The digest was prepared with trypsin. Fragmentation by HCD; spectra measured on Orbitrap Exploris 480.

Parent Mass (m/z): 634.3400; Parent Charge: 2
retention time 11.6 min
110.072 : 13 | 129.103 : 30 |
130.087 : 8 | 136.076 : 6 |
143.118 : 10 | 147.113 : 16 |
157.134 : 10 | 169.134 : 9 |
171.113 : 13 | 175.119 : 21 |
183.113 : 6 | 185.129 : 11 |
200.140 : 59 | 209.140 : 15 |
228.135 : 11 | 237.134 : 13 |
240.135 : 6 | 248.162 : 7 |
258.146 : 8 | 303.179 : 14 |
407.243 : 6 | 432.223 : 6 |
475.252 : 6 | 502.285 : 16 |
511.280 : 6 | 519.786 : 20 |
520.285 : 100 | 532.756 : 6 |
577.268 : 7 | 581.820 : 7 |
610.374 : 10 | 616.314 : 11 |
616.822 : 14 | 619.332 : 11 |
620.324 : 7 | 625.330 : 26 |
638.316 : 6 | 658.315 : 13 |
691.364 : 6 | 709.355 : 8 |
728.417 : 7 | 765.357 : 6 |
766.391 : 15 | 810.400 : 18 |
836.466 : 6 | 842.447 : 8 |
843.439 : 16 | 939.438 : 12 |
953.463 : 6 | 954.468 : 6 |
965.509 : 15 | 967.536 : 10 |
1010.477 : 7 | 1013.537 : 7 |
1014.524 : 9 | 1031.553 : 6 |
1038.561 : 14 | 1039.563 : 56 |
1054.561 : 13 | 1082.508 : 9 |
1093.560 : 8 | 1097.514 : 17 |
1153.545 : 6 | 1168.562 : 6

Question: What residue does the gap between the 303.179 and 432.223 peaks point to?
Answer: The difference is 129.044, which corresponds to glutamate (E), residue mass 129.043.

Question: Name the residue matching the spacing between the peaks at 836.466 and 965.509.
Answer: Spacing 129.043 -> glutamate (E), residue mass 129.043.

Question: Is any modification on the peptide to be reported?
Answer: No reportable modification.

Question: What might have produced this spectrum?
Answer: GRSPVIPEEQR
Match probability: 90%

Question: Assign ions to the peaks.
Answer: [(175.12, "y1"), (303.18, "y2"), (432.22, "y3"), (475.25, "y8-H2O 2+"), (610.37, "b6"), (625.33, "precursor-H2O 2+"), (658.32, "y5"), (836.47, "b8"), (965.51, "b9"), (967.54, "y8"), (1054.56, "y9"), (1093.56, "b10")]

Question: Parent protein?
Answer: FAD synthase (ribL, Q6LYP5, Methanococcus maripaludis), residues 48 to 58.

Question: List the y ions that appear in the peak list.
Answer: y1, y2, y3, y5, y8 and y9.

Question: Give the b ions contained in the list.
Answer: b6, b8, b9 and b10.